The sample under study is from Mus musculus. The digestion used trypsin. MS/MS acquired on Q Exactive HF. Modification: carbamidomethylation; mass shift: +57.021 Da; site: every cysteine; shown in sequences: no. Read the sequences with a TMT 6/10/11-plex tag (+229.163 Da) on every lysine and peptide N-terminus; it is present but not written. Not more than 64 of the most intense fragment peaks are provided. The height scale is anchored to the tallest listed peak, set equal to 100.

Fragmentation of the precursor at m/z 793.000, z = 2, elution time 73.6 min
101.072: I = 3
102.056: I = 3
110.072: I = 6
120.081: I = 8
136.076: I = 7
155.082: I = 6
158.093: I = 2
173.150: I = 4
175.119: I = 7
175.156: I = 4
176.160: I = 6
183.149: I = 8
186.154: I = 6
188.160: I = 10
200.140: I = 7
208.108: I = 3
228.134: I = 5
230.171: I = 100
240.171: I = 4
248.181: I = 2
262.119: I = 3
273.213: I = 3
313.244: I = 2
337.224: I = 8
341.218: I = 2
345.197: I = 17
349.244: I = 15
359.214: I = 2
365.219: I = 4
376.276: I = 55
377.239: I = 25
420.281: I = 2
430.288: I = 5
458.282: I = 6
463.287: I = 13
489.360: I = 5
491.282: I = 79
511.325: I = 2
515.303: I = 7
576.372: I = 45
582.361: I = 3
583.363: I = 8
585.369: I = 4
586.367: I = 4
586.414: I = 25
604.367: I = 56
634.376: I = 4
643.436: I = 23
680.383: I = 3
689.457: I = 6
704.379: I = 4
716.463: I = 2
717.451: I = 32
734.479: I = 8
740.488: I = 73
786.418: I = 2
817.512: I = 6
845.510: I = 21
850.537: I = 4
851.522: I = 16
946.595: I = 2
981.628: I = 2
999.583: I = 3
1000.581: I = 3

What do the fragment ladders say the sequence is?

With a charge of 2+, the precursor at m/z 793.000 amounts to 1583.985 Da as a neutral molecule.

y ions read from the C-terminal end; the starting point is water plus a proton (19.018):
y1 376.276: +357.258 = K(+229.16)
y2 489.360: +113.084 = L/I
y3 586.414: +97.054 = P
y4 643.436: +57.022 = G
y5 740.488: +97.052 = P
y7 981.628: +241.140 = a gap that could be L/I + Q
The last y ion falls 603.36 short of MH+, which corresponds to a stretch that the mass alone does not identify

Start at 1.007 (a proton) and follow the b series from the N-terminus:
b1 377.239: +376.232 = F with the terminal +229.16
b2 491.282: +114.043 = N
b3 604.367: +113.085 = L/I
b4 717.451: +113.084 = L/I
b5 845.510: +128.059 = Q
b7 999.583: +154.073 = a gap that could be G + P
Gap from the last b ion to MH+ - H2O: 567.40 = a stretch that the mass alone does not identify

This spectrum was matched to FNIIQPGPIK, which has a computed mass of 1583.980 Da. Telling L from I takes more than these masses.

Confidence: very strong
Peak assignments:
101.072 Imm-Q
120.081 Imm-F
155.082 internal-PG
200.140 internal-NI-CO
228.134 internal-NI
230.171 whole tag
341.218 internal-NII
349.244 a1
365.219 internal-PGPI
376.276 y1
377.239 b1
463.287 a2
489.360 y2
491.282 b2
576.372 a3
586.414 y3
604.367 b3
643.436 y4
689.457 a4
717.451 b4
740.488 y5
817.512 a5
845.510 b5
851.522 y6-NH3
981.628 y7
999.583 b7
1000.581 b7 iso1